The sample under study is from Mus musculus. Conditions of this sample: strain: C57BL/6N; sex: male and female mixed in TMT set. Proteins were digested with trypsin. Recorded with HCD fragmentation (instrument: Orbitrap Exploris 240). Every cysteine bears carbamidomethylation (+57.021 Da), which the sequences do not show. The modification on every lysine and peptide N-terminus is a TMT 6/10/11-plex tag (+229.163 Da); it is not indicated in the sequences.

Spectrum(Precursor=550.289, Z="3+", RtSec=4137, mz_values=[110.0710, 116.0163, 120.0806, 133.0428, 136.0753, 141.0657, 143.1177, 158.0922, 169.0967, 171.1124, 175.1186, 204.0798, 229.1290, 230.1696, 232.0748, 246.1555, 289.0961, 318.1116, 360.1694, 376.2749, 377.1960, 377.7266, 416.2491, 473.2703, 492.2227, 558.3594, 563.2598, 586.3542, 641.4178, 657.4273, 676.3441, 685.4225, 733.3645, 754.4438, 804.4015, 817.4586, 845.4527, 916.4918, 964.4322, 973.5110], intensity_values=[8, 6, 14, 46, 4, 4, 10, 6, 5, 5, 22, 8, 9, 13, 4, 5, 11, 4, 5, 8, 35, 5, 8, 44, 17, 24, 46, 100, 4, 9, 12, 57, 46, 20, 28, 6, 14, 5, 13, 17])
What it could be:
* WGLVCAGLADMAR (prob. 0.99)
Monoisotopic mass: 1647.8428 Da; Intensity explained: 89%; Cleavages seen: 12 of 12; Neutral mass: 1647.845 Da; Order taken from the database: none
Assigned peaks:
133.04  immonium C(cam)
143.12  GL-CO internal
158.09  y(1)-NH3+
171.11  GL internal
175.12  y(1)+
204.08  CA-CO internal
229.13  y(2)-NH3+
230.17  intact tag
232.07  CA internal
246.16  y(2)+
289.10  CAG internal
318.11  ADM internal
360.17  y(3)-NH3+
377.20  y(3)+
416.25  b(1)+
473.27  b(2)+
492.22  y(4)+
558.36  a(3)+
563.26  y(5)+
586.35  b(3)+
657.43  a(4)+
676.34  y(6)+
685.42  b(4)+
733.36  y(7)+
804.40  y(8)+
817.46  a(5)+
845.45  b(5)+
916.49  b(6)+
964.43  y(9)+
973.51  b(7)+